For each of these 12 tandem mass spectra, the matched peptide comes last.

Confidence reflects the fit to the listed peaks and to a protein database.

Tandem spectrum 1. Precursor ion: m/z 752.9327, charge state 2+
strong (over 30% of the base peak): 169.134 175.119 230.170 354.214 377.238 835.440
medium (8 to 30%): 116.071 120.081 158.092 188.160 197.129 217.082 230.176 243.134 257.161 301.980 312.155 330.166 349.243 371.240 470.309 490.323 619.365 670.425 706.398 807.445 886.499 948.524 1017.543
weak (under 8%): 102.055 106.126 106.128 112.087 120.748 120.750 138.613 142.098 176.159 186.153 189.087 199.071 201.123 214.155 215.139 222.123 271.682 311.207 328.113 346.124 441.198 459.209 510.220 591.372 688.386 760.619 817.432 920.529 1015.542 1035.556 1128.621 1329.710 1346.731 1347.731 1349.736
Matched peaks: 175.119 y1; 371.240 y3; 470.309 y4; 670.425 y6; 886.499 y8; 1015.542 y9; 1128.621 y10; 377.238 b1; 490.323 b2; 619.365 b3; 706.398 b4; 835.440 b5; 948.524 b6; 1035.556 b7; 158.092 y1-NH3; 257.161 y2-NH3; 354.214 y3-NH3; 688.386 b4-H2O; 817.432 b5-H2O; 1017.543 b7-H2O; 349.243 a1; 591.372 a3; 807.445 a5; 920.529 a6; 169.134 int VP-CO; 189.087 int ES-CO; 197.129 int VP; 199.071 int ES-H2O; 201.123 int LS; 215.139 int LE-CO; 217.082 int ES; 243.134 int LE; 312.155 int LES-H2O; 328.113 int ESE-H2O; 330.166 int LES; 346.124 int ESE; 459.209 int LESE; 102.055 E immonium; 112.087 R-NH3 immonium; 120.081 F immonium; 230.170 tag ion
Matches:
* [TMT6plex]-FLESELSVPVR - 99%
From protein: Adenylosuccinate synthetase (CG17273-RA, F0JAP3)
Organism: Drosophila melanogaster
Order not fixed by the main ion series: P9-V10

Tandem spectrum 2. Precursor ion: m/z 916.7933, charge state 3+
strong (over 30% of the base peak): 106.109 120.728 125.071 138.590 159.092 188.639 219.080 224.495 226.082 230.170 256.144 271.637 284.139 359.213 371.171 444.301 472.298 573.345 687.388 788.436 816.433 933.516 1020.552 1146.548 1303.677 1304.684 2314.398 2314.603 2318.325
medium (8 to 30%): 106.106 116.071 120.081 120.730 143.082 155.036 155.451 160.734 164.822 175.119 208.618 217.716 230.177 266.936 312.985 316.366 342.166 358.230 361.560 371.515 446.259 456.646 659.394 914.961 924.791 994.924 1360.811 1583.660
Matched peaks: 175.119 y1; 138.590 y2(2+); 933.516 y8; 1020.552 y9; 1303.677 y11; 359.213 b1; 472.298 b2; 573.345 b3; 687.388 b4; 816.433 b5; 1146.548 b8; 444.301 a2; 659.394 a4; 788.436 a5; 371.171 int PWS; 159.092 W immonium; 230.170 tag ion; 1304.684 y11+i
Matches:
* [TMT6plex]-EITNEQSDLADPWSMVLSNLTR - 99%
From protein: Protein HGH1 homolog (CG6073, Q9VBG6)
Organism: Drosophila melanogaster
Order not fixed by the main ion series: Q6-D8, L9-D11, P12-W13, M15-L20

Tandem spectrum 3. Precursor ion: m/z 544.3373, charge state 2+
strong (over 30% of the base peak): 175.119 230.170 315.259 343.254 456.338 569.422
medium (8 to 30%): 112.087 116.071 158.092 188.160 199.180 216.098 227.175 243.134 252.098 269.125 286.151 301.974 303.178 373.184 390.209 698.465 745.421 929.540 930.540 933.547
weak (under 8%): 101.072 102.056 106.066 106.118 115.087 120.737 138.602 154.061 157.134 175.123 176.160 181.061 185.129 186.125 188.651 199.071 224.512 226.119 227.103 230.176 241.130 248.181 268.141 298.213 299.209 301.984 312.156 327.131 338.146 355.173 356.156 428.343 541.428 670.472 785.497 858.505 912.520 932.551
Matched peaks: 175.119 y1; 303.178 y2; 390.209 y3; 745.421 y6; 343.254 b1; 456.338 b2; 569.422 b3; 698.465 b4; 785.497 b5; 158.092 y1-NH3; 286.151 y2-NH3; 373.184 y3-NH3; 315.259 a1; 428.343 a2; 541.428 a3; 670.472 a4; 199.180 int LL-CO; 216.098 int SQ; 227.175 int LL; 243.134 int LE; 101.072 Q immonium; 102.056 E immonium; 112.087 R-NH3 immonium; 230.170 tag ion
Matches:
* [TMT6plex]-LLLESQR - 95%
Order not fixed by the main ion series: none

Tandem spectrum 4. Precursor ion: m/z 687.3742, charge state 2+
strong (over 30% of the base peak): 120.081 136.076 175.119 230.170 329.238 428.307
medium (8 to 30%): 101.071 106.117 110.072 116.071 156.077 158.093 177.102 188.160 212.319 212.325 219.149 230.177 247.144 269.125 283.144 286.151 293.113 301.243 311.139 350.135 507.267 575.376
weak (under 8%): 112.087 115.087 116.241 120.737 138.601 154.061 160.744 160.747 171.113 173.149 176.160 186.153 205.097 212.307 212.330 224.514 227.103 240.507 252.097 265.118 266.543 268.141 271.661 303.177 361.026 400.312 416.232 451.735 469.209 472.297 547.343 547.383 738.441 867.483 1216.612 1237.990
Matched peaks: 175.119 y1; 303.177 y2; 507.267 y4; 329.238 b1; 428.307 b2; 575.376 b3; 738.441 b4; 867.483 b5; 158.093 y1-NH3; 286.151 y2-NH3; 301.243 a1; 400.312 a2; 547.383 a3; 177.102 int GF-CO; 205.097 int GF; 219.149 int VF-CO; 247.144 int VF; 265.118 int YE-CO; 283.144 int FY-CO; 293.113 int YE; 311.139 int FY; 350.135 int YEG; 101.071 Q immonium; 112.087 R-NH3 immonium; 120.081 F immonium; 136.076 Y immonium; 230.170 tag ion
Matches:
* [TMT6plex]-VVFYEGFQR - 99%
From protein: E3 SUMO-protein ligase RanBP2 (Nup358, A0A0B4K7J2)
Organism: Drosophila melanogaster
Order not fixed by the main ion series: G6-F7

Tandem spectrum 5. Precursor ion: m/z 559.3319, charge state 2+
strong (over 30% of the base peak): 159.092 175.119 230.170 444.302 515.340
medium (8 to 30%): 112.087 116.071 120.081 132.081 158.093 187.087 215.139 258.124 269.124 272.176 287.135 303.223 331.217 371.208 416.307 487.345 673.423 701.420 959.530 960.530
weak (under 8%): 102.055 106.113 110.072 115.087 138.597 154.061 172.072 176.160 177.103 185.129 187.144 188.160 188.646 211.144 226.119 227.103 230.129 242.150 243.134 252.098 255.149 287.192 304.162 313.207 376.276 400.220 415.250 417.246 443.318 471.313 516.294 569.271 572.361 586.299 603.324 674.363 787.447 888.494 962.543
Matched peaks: 175.119 y1; 304.162 y2; 417.246 y3; 603.324 y4; 674.363 y5; 787.447 y6; 331.217 b1; 444.302 b2; 515.340 b3; 701.420 b4; 158.093 y1-NH3; 287.135 y2-NH3; 400.220 y3-NH3; 586.299 y4-NH3; 303.223 a1; 416.307 a2; 487.345 a3; 673.423 a4; 185.129 int LA; 215.139 int IE-CO; 230.129 int AW-CO; 243.134 int IE; 258.124 int AW; 371.208 int LAW; 102.055 E immonium; 112.087 R-NH3 immonium; 159.092 W immonium; 230.170 tag ion
Matches:
* [TMT6plex]-TLAWIER - 99%
From protein: Glucosidase II subunit alpha (GCS2alpha, Q7KMM4)
Organism: Drosophila melanogaster
Order not fixed by the main ion series: none

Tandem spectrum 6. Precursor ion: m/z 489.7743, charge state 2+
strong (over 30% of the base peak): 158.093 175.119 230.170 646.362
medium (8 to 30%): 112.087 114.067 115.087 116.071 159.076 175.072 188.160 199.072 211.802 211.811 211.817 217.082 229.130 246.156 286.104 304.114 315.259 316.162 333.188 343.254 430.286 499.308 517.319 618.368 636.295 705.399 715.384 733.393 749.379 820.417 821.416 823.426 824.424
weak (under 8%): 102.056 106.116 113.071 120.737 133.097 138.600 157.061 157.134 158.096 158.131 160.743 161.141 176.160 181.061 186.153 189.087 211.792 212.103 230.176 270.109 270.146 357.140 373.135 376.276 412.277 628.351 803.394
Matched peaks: 175.119 y1; 246.156 y2; 333.188 y3; 636.295 y6; 343.254 b1; 430.286 b2; 517.319 b3; 646.362 b4; 733.393 b5; 158.093 y1-NH3; 229.130 y2-NH3; 316.162 y3-NH3; 412.277 b2-H2O; 499.308 b3-H2O; 628.351 b4-H2O; 715.384 b5-H2O; 315.259 a1; 618.368 a4; 705.399 a5; 157.061 int SS-H2O; 159.076 int SA; 175.072 int SS; 189.087 int SE-CO; 199.072 int SE-H2O; 217.082 int SE; 286.104 int SSE-H2O; 304.114 int SSE; 102.056 E immonium; 112.087 R-NH3 immonium; 230.170 tag ion
Matches:
* [TMT6plex]-ISSESAR - 99%
Order not fixed by the main ion series: none

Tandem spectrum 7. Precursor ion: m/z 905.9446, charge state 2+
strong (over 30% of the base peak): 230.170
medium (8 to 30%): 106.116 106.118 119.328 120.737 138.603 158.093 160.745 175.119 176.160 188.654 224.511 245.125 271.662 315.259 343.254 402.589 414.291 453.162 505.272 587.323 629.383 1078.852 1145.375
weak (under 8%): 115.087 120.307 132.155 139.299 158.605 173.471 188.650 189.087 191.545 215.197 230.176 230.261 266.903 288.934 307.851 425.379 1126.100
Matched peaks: 175.119 y1; 505.272 y5; 343.254 b1; 414.291 b2; 629.383 b5; 158.093 y1-NH3; 245.125 y2-NH3; 315.259 a1; 230.170 tag ion
Matches:
* [TMT6plex]-LATGGAMDTSGDVSGSR - 90%
Order not fixed by the main ion series: T3-G5, A6-D12, V13-S16

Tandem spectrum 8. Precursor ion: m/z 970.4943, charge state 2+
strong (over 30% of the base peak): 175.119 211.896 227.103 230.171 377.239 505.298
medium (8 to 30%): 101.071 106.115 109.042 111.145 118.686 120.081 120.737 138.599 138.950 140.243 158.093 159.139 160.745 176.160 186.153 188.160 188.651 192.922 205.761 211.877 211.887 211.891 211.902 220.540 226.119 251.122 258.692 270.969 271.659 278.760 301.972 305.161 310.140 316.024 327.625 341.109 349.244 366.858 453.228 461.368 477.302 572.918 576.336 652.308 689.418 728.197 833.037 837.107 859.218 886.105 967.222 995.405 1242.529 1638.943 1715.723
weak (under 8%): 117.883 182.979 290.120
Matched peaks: 175.119 y1; 453.228 y3; 377.239 b1; 505.298 b2; 576.336 b3; 689.418 b4; 158.093 y1-NH3; 305.161 y2-NH3; 349.244 a1; 477.302 a2; 101.071 Q immonium; 120.081 F immonium; 230.171 tag ion
Matches:
* [TMT6plex]-FQALEDNLTPEMFR - 90%
From protein: Dosage compensation regulator mle (mle, P24785)
Organism: Drosophila melanogaster
Order not fixed by the main ion series: E5-E11, M12-F13

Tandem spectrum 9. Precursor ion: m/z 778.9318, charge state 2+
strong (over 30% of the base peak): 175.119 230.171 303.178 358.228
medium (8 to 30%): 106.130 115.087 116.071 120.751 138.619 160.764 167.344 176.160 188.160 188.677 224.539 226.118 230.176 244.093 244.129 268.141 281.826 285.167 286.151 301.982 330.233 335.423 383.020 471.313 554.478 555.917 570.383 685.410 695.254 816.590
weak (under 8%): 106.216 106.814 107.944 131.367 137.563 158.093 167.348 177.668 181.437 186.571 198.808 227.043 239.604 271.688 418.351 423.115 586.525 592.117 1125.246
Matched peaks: 175.119 y1; 303.178 y2; 358.228 b1; 471.313 b2; 570.383 b3; 685.410 b4; 158.093 y1-NH3; 285.167 y2-H2O; 286.151 y2-NH3; 330.233 a1; 230.171 tag ion
Matches:
* [TMT6plex]-QLVDQLNVDQR - 99%
From protein: LD47550p (Dmel\CG1671, Q7JQT9)
Organism: Drosophila melanogaster
Order not fixed by the main ion series: Q5-D9

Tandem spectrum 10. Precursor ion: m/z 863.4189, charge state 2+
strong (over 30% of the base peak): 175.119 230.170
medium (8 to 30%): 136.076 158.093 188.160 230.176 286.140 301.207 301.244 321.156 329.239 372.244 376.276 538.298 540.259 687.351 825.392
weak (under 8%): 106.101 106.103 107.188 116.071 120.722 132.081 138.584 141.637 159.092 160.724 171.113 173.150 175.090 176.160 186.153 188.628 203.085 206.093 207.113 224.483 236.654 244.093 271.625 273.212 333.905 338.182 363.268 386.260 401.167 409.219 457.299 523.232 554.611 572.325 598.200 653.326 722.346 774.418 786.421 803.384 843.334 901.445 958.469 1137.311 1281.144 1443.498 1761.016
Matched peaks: 175.119 y1; 338.182 y2; 409.219 y3; 540.259 y4; 825.392 y7; 329.239 b1; 386.260 b2; 457.299 b3; 572.325 b4; 687.351 b5; 786.421 b6; 901.445 b7; 958.469 b8; 158.093 y1-NH3; 321.156 y2-NH3; 523.232 y4-NH3; 301.244 a1; 244.093 int GAD; 286.140 int DGI; 401.167 int ADDV; 136.076 Y immonium; 230.170 tag ion
Matches:
* [TMT6plex]-VGADDVDGIDMAYR - 99%
Order not fixed by the main ion series: I9-D10

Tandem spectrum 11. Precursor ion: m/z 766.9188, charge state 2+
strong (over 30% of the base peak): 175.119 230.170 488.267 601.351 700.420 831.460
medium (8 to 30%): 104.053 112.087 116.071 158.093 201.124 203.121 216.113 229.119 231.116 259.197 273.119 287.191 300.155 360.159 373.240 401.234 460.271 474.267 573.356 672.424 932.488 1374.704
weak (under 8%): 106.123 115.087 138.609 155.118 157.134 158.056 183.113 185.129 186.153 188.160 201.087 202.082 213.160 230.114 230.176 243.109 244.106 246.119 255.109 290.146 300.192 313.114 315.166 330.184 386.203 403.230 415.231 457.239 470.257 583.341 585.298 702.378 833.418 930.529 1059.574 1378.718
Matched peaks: 175.119 y1; 290.146 y2; 403.230 y3; 474.267 y4; 702.378 y6; 833.418 y7; 932.488 y8; 287.191 b1; 401.234 b2; 488.267 b3; 601.351 b4; 700.420 b5; 831.460 b6; 930.529 b7; 1059.574 b8; 158.093 y1-NH3; 273.119 y2-NH3; 386.203 y3-NH3; 457.239 y4-NH3; 585.298 y5-H2O; 470.257 b3-H2O; 583.341 b4-H2O; 259.197 a1; 373.240 a2; 460.271 a3; 573.356 a4; 672.424 a5; 157.134 int AL-CO; 183.113 int SI-H2O; 185.129 int AL; 201.087 int EA; 201.124 int SI; 202.082 int NS; 203.121 int VM-CO; 213.160 int IV; 229.119 int VE; 231.116 int VM; 300.155 int VEA; 300.192 int SIV; 315.166 int NSI; 330.184 int VMV; 360.159 int MVE; 104.053 M immonium; 112.087 R-NH3 immonium; 230.170 tag ion
Matches:
* [TMT6plex]-GNSIVMVEALDR - 99%
From protein: Probable small nuclear ribonucleoprotein G (SNRPG, Q9VXE0)
Organism: Drosophila melanogaster
Order not fixed by the main ion series: none

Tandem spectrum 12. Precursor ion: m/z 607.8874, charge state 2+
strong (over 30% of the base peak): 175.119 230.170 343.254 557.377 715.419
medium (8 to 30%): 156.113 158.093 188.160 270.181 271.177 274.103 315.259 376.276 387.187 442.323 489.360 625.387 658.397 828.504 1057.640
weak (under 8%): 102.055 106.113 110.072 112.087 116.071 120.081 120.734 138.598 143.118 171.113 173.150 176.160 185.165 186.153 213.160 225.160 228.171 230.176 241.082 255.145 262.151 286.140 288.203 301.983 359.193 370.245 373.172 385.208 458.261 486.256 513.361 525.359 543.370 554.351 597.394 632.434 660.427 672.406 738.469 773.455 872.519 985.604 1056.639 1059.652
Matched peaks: 175.119 y1; 288.203 y2; 557.377 y5; 672.406 y6; 773.455 y7; 872.519 y8; 343.254 b1; 442.323 b2; 543.370 b3; 658.397 b4; 715.419 b5; 828.504 b6; 158.093 y1-NH3; 271.177 y2-NH3; 370.245 y3-NH3; 525.359 b3-H2O; 315.259 a1; 143.118 int GL-CO; 171.113 int GL; 185.165 int LV-CO; 213.160 int LV; 270.181 int GLV; 274.103 int TDG; 286.140 int DGL; 373.172 int VTDG; 385.208 int DGLV; 387.187 int TDGL; 112.087 R-NH3 immonium; 230.170 tag ion
Matches:
* [TMT6plex]-IVTDGLVLR - 99%
From protein: Protein virilizer (vir, Q9W1R5)
Organism: Drosophila melanogaster
Order not fixed by the main ion series: none

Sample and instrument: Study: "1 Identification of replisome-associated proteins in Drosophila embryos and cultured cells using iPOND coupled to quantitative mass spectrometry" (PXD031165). Species: Drosophila melanogaster. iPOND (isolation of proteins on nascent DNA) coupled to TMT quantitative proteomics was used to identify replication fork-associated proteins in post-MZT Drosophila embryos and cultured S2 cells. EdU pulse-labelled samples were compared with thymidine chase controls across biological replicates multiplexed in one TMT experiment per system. Enzymatic digestion was performed using trypsin. Dissociation method: HCD.